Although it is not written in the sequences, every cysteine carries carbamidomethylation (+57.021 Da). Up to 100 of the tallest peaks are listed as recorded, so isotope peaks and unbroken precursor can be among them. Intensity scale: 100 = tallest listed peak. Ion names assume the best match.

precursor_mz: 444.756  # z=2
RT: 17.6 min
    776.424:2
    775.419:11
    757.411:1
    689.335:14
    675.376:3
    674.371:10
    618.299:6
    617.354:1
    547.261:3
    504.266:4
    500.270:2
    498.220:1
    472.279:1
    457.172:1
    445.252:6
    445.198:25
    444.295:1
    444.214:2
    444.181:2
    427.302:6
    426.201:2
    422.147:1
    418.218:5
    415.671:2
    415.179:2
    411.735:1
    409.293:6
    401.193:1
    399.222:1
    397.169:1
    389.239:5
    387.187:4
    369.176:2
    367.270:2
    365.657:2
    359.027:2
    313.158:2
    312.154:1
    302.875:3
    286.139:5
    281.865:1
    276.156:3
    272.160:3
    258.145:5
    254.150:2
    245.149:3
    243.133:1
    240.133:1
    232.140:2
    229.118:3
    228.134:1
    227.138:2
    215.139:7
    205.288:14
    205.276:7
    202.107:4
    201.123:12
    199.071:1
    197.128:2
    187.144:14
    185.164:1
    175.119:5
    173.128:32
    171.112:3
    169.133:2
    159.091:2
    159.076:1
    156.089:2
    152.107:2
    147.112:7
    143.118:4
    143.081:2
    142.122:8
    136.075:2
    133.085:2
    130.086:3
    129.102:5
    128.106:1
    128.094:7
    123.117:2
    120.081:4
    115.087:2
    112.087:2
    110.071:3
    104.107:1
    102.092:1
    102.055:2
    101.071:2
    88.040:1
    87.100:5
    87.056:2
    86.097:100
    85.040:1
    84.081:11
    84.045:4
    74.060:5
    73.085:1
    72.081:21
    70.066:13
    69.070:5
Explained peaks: y1 +K (147.11); y2 +Q(deam) (276.16); y3 +L (389.24); y4 +D (504.27); y5 +L (617.35); y6 +G (674.37); y7 +T (775.42); b2 +IT (215.14); b3 +G (272.16); b5 +LD (500.27); y1-H2O (129.10); y1-NH3 (130.09); y2-H2O (258.15); y7-H2O (757.41); b2-H2O (197.13); b3-H2O (254.15); a2 (187.14); a5 (472.28); GLD internal (286.14); TGLD internal (387.19); GLDL internal (399.22); Imm-T (74.06); Imm-K-NH3 (84.08); Imm-L/I (86.10); Imm-D (88.04); Imm-L/I iso1 (87.10); y6 iso1 (675.38); y7 iso1 (776.42)
Best candidate: ITGLDLQ(deam)K (very strong, 99%)
Modified residues: deamidation on Q7
Formula: C39H69N9O14
Calculated monoisotopic mass: 887.4964 Da
Intensity explained: 43%
Bonds covered: 7 of 7
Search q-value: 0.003
Protein match: Small ribosomal subunit protein mS22 (Mrps22, Q9CXW2)
Position in protein: 81-88
Taxon: Mus musculus
Observed mass: 887.497 Da
Order not shown by the fragments: none

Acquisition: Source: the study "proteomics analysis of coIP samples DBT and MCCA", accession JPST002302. The sample derives from Mus musculus. Sample conditions: treatment: IgG control pull-down. enzyme=trypsin. Acquisition details: instrument Q Exactive, fragmentation HCD.